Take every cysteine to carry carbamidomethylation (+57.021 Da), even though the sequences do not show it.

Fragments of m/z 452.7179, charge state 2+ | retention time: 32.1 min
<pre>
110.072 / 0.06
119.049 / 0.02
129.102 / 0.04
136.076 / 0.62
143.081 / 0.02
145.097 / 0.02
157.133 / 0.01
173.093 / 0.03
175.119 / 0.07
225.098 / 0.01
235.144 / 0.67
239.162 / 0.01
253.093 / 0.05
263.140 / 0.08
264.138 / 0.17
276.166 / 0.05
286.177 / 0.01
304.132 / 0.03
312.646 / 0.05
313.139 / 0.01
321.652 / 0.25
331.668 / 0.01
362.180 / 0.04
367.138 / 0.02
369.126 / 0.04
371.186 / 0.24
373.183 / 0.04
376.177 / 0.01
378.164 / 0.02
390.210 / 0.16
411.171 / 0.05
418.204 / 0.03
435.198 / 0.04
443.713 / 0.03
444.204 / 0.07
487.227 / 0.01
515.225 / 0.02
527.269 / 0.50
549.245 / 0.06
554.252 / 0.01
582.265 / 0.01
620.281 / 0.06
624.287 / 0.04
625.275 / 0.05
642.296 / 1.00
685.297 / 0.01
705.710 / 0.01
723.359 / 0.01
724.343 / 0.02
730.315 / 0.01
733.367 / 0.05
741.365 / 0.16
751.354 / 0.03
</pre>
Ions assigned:
m/z 175.12: y1 +R
m/z 276.17: y2 +T
m/z 390.21: y3 +N
m/z 527.27: y4 +H
m/z 264.14: y4 2+
m/z 642.30: y5 +D
m/z 321.65: y5 2+
m/z 741.37: y6 +V
m/z 371.19: y6 2+
m/z 263.14: b2 +YV
m/z 378.16: b3 +D
m/z 515.23: b4 +H
m/z 730.32: b6 +NT
m/z 373.18: y3-NH3
m/z 624.29: y5-H2O
m/z 625.28: y5-NH3
m/z 312.65: y5-H2O 2+
m/z 313.14: y5-NH3 2+
m/z 723.36: y6-H2O
m/z 724.34: y6-NH3
m/z 362.18: y6-H2O 2+
m/z 235.14: a2
m/z 487.23: a4
m/z 443.71: parent-H2O 2+
m/z 444.20: parent-NH3 2+
m/z 225.10: internal-DH-CO
m/z 253.09: internal-DH
m/z 367.14: internal-DHN
m/z 110.07: imm H
m/z 136.08: imm Y
Sequence: YVDHNTR
P(correct): 99%
Mass error: +1.5 ppm | Matched intensity: 88%

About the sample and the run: The origin of the sample is Homo sapiens. MS/MS fragmentation: HCD.